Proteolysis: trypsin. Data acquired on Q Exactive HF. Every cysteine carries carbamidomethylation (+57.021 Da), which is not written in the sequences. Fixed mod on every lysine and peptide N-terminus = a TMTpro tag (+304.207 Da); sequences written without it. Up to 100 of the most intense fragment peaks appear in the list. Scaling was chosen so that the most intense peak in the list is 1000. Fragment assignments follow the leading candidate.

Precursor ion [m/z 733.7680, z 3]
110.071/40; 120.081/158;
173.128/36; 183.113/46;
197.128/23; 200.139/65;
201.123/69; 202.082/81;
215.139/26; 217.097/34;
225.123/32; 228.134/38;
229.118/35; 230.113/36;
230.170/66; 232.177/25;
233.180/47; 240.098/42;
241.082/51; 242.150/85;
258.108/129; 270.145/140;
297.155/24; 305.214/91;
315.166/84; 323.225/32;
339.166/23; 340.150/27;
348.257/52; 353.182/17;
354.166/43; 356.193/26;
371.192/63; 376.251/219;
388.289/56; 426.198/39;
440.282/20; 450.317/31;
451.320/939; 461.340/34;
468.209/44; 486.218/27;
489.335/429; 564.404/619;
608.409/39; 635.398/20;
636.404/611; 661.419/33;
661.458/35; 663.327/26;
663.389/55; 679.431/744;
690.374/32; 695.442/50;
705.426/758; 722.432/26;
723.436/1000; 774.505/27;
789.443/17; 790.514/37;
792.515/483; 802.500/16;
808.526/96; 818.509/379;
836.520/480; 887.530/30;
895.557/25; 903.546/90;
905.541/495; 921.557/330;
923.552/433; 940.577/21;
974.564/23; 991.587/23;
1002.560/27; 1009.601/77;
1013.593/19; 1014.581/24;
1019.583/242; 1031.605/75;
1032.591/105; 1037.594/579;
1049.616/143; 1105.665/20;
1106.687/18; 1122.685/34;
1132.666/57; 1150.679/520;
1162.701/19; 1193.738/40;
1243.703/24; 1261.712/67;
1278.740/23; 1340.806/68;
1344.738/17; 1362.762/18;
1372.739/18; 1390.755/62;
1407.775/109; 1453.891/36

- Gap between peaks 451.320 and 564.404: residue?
  A difference of 113.084 is observed; it matches leucine or isoleucine (L/I), residue mass 113.084.

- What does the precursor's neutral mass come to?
  Evaluating 3 × (m/z − 1.00728) gives 2198.282 Da.

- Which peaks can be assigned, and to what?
    120.081 immonium F
  173.128 int SL-CO
  183.113 int SL-H2O
  200.139 int NL-CO
  201.123 int SL
  202.082 int SN
  228.134 int NL
  229.118 int LD
  230.113 int QE-CO
  240.098 int QE-H2O
  242.150 int LQ
  258.108 int QE
  297.155 int LSN-H2O
  305.214 whole tag
  315.166 int LSN
  348.257 a1+
  353.182 int LQE-H2O
  356.193 int NLQ
  371.192 int LQE
  376.251 b1+
  451.320 y1+
  461.340 a2+
  486.218 int QELD
  489.335 b2+
  564.404 y2+
  608.409 a3+
  636.404 b3+
  661.419 y3-H2O+
  679.431 y3+
  695.442 a4+
  705.426 b4-H2O+
  723.436 b4+
  774.505 y4-H2O+
  792.515 y4+
  808.526 a5+
  818.509 b5-H2O+
  836.520 b5+
  895.557 a6+
  903.546 y5-H2O+
  905.541 b6-H2O+
  921.557 y5+
  923.552 b6+
  1009.601 a7+
  1019.583 b7-H2O+
  1031.605 y6-H2O+
  1032.591 y6-NH3+
  1037.594 b7+
  1049.616 y6+
  1122.685 a8+
  1132.666 b8-H2O+
  1150.679 b8+
  1162.701 y7+
  1261.712 b9-NH3+
  1278.740 b9+
  1390.755 b10-NH3+
  1407.775 b10+

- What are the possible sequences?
  AIFSLSNLQELDLK
How sure: firm

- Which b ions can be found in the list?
  b1, b2, b3, b4, b5, b6, b7, b8, b9 and b10.

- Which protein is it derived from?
  Volume-regulated anion channel subunit LRRC8D (Lrrc8d, Q5U308), residues 653 to 666.

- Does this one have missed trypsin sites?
  No site was missed.

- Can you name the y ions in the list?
  y1, y2, y3, y4, y5, y6 and y7.